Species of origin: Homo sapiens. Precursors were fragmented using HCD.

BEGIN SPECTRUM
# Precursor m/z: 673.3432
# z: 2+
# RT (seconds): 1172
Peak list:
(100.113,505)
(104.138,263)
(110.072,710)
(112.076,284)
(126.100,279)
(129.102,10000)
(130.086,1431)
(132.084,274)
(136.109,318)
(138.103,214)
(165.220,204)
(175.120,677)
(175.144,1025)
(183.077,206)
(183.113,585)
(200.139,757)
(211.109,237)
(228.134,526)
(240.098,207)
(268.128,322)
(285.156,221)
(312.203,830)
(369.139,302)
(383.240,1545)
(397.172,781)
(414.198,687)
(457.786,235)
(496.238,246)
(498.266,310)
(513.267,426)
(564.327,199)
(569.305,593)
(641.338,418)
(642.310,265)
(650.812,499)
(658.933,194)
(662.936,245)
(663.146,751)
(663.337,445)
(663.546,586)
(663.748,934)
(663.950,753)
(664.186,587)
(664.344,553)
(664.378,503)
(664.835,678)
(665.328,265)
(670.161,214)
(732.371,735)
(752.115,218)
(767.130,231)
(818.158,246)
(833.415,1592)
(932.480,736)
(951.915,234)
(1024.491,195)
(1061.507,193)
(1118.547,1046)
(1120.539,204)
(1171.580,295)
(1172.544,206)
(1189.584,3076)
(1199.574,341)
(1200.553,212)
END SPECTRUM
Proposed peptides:
- RAGEVYDRSHR | 0.99
PTMs: none
Mass error: +5.3 ppm
Matched intensity: 23%
Bonds covered: 6 of 10
Fragment assignments:
| m/z | ion |
|---|---|
| 110.072 | immonium H |
| 175.120 | y1 |
| 664.344 | parent-H2O^2+ |
| 664.835 | parent-NH3^2+ |
| 833.415 | y6 |
| 932.480 | y7 |
| 1061.507 | y8 |
| 1118.547 | y9 |
| 1171.580 | b10 |
| 1172.544 | y10-NH3 |
| 1189.584 | y10 |